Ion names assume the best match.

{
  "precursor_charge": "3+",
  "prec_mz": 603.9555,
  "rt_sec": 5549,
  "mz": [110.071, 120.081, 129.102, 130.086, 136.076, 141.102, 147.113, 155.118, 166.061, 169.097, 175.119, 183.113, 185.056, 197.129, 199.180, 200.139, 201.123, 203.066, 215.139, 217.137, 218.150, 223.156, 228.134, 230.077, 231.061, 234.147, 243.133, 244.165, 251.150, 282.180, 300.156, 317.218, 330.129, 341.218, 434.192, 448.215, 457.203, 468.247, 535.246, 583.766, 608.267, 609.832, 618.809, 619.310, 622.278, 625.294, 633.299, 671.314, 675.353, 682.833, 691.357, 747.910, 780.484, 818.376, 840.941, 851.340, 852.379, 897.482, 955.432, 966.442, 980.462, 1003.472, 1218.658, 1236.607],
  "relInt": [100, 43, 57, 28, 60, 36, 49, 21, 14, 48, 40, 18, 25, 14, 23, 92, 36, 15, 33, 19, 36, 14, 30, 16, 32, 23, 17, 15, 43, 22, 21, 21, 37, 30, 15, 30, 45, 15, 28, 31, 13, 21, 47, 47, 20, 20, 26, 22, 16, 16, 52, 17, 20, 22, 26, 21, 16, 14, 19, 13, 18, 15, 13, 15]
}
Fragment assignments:
147.113: y1 +K
234.147: y2 +S
818.376: y7
955.432: y8 +H
1236.607: y11 +PAL
618.809: y11^2
675.353: y12^2 +L
231.061: b2 +DD
330.129: b3 +V
671.314: b6 +MLP
129.102: y1-H2O
130.086: y1-NH3
203.066: a2
282.180: internal LPA
110.071: immonium H
120.081: immonium F
619.310: y11^2+i
Ranking:
1) DDVMLPALHFHQGDSK, 0.99
PTMs: none; Calculated monoisotopic mass: 1808.8516 Da; Share of listed intensity explained: 33%; Backbone bonds with an ion: 9 of 15; Organism: Mus musculus; Neutral mass: 1808.845 Da

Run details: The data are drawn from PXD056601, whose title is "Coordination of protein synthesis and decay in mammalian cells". Sampled organism(s): Mus musculus. Digestion was done with trypsin. Which instrument and fragmentation? Orbitrap Exploris 480 and HCD.